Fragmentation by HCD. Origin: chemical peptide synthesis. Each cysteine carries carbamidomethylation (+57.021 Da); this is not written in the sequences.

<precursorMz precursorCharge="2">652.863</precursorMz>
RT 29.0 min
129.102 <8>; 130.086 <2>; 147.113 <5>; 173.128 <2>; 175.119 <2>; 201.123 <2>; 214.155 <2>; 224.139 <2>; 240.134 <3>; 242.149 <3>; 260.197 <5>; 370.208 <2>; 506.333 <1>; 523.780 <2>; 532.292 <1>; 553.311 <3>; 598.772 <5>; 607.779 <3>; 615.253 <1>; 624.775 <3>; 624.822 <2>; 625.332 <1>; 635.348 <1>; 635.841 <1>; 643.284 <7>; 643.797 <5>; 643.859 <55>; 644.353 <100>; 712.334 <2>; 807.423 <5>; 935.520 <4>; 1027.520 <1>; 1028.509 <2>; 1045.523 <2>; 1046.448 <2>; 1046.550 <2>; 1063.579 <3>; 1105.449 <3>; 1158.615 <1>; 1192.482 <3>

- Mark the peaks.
  - y1 +K, 147.113
- y2 +L, 260.197
- y4 +FV, 506.333
- y7 +GDE, 807.423
- y8 +K, 935.520
- y9 +Q, 1063.579
- y9^2, 532.292
- b2 +QL, 242.149
- b3 +Q, 370.208
- b9, 1045.523
- b10 +L, 1158.615
- y1-H2O, 129.102
- y1-NH3, 130.086
- y9-NH3, 1046.550
- y9-NH3^2, 523.780
- b2-H2O, 224.139
- b9-H2O, 1027.520
- b9-NH3, 1028.509
- a2, 214.155
- precursor-H2O^2, 643.859
- precursor-NH3^2, 644.353

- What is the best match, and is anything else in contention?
  QLQKGDEFVLK (prob. 0.99)

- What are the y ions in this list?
  y1, y2, y4, y7, y8 and y9.

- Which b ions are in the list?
  b2, b3, b9 and b10.